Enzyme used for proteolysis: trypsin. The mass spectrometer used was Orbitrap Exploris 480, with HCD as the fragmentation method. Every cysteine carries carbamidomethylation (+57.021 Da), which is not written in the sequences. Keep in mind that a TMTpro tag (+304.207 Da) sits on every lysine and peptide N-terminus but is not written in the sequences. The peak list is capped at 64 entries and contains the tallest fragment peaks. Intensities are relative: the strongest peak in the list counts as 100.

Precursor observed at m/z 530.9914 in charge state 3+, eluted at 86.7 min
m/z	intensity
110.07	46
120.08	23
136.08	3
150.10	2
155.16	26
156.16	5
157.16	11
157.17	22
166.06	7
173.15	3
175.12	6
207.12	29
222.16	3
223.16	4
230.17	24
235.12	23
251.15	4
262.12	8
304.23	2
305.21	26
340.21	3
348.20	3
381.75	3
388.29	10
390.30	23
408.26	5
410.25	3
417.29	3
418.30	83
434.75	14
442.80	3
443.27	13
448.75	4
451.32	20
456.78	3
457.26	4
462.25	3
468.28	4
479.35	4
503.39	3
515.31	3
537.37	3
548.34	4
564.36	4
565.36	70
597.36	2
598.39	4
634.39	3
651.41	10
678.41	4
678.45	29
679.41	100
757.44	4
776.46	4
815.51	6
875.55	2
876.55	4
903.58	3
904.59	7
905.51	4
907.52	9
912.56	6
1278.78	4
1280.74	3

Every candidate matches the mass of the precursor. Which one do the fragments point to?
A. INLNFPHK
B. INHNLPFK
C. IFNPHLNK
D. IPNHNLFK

C = IFNPHLNK. Ion types: b and y; matched: 2 for A, 3 for B, 11 for C and 3 for D.

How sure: 99%
Ion assignments: 110.07 immonium H; 120.08 immonium F; 207.12 int(PH-CO); 223.16 int(HL-CO); 235.12 int(PH); 251.15 int(HL); 262.12 int(FN); 305.21 whole tag; 348.20 int(PHL); 390.30 a1; 408.26 y4++; 418.30 b1; 448.75 b5-NH3++; 451.32 y1; 456.78 y5++; 457.26 b5++; 462.25 int(NPHL); 537.37 a2; 548.34 y2-NH3; 565.36 b2; 651.41 a3; 678.45 y3; 679.41 b3; 776.46 b4; 815.51 y4; 912.56 y5